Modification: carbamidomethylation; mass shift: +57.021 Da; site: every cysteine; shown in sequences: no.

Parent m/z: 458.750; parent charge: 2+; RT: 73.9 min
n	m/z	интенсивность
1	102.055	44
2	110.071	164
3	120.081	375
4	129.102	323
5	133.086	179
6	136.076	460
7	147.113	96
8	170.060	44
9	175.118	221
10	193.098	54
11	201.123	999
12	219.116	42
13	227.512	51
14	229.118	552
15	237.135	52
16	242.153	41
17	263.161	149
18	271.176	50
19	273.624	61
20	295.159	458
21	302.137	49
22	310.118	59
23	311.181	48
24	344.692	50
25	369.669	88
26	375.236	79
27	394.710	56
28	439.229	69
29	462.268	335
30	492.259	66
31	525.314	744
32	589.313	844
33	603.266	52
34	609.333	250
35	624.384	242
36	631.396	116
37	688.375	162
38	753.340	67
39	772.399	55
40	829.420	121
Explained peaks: 175.118 y1; 201.123 a2; 229.118 b2; 263.161 y5-CH4SO²⁺; 271.176 y2-NH3; 295.159 y5²⁺; 344.692 y6²⁺; 492.259 y4; 525.314 y5-CH4SO; 589.313 y5; 624.384 y6-CH4SO; 688.375 y6
Peptide call: DIVPM[Oxidation]GIR, 98%
Modified residues: oxidation on M5
Molecular formula: C39H69N11O12S
Monoisotopic mass: 915.4848 Da
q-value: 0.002
Organism: Saccharomyces cerevisiae
Observed mass: 915.485 Da
Order taken from the database: D1-I2, M5-I7

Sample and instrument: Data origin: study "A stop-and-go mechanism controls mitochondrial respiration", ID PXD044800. The origin of the sample is Saccharomyces cerevisiae. Sample details: material: mitochondria. Protease used: trypsin. Measured on Orbitrap Exploris 480.